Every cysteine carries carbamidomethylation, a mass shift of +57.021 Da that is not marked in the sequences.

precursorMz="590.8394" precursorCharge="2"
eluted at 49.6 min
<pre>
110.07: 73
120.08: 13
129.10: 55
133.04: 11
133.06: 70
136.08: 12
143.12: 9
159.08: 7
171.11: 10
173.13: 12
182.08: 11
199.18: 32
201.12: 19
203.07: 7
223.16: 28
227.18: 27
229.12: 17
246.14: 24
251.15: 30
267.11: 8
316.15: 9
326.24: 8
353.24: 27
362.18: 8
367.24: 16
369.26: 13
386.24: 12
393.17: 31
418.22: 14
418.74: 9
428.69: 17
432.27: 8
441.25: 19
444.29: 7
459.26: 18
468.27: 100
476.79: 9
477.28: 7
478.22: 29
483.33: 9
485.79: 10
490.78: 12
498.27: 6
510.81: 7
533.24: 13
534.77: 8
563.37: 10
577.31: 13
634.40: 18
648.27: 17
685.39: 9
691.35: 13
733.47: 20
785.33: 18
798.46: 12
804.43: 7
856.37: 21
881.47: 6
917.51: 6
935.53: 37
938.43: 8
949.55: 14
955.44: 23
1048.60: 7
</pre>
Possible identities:
#1 HIKALAVSDLN: 0.99
Modifications: none; Matched intensity: 44%; Bond coverage: 6 of 10; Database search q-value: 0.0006; From protein: Pyruvate carboxylase, mitochondrial (PC, P11498); Taxon: Homo sapiens; Neutral mass: 1179.664 Da
Assignments: 110.07 [immonium H], 133.06 [y1], 143.12 [int(AV-CO)], 171.11 [int(AV)], 203.07 [int(SD)], 223.16 [a2], 229.12 [y2-NH3], 246.14 [y2], 251.15 [b2], 316.15 [int(SDL)], 367.24 [b7++], 432.27 [b4-H2O], 459.26 [b9-H2O++], 468.27 [b9++], 563.37 [b5], 634.40 [b6], 733.47 [b7], 935.53 [b9]

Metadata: The sample was prepared from Homo sapiens. Conditions of this sample: material: prefrontal cortex, sarkosyl-insoluble filament extract; clinical group: FTLD-TDP type C; extract: sarkosyl-insoluble, chymotrypsin digest; fraction: 3. Digestion: chymotrypsin. Spectra were acquired by HCD fragmentation; the instrument was Q Exactive Plus.